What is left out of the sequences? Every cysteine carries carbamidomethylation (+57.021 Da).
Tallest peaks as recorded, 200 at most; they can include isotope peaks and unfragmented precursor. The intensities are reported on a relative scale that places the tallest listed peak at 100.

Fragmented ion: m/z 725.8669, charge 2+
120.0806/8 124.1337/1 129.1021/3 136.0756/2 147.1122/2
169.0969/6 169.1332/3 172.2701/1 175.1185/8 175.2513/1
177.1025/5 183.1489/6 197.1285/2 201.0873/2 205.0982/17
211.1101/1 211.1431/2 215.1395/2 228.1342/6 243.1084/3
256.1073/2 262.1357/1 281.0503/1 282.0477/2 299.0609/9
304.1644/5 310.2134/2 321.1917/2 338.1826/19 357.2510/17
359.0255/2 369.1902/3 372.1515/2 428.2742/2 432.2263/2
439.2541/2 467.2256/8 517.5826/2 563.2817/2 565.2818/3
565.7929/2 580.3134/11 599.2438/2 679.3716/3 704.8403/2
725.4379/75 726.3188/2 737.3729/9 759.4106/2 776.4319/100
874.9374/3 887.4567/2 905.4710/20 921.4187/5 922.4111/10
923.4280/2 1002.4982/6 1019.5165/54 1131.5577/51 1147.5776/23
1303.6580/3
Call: FGVQNEPVLEYR, probability 99%
Monoisotopic mass: 1449.7252 Da
Explained intensity: 58%
Bond coverage: 11 of 11
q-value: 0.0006
Precursor neutral mass: 1449.719 Da
Termini: one end was not made by the enzyme
Residues the ladder does not order: none
Annotation:
776.4319,y6
1019.5165,y8
1147.5776,y9
905.4710,y7
338.1826,y2
205.0982,b2
580.3134,y4
175.1185,y1
120.0806,Imm-F
467.2256,y3
1002.4982,y8-NH3
228.1342,int VQ
177.1025,a2
304.1644,b3
1303.6580,y11
243.1084,int QN
565.2818,y9-H2O 2+
679.3716,y5
169.1332,int PV-CO
197.1285,int PV
887.4567,y7-H2O
439.2541,int EPVL
136.0756,Imm-Y
759.4106,y6-NH3
432.2263,b4
563.2817,y4-NH3
310.2134,int PVL
372.1515,int QNE

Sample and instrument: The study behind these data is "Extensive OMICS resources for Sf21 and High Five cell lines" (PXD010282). The study covers Spodoptera frugiperda and Trichoplusia ni. Conditions of this sample: strain: High Five; material: cells; extract: tryptic peptides, high pH reversed-phase prefractionated; method: MaxQuant Andromeda peak list, HCD FTMS. Cleaved with trypsin. Where isotope peaks gave a fragment's charge, it was converted to its singly charged m/z.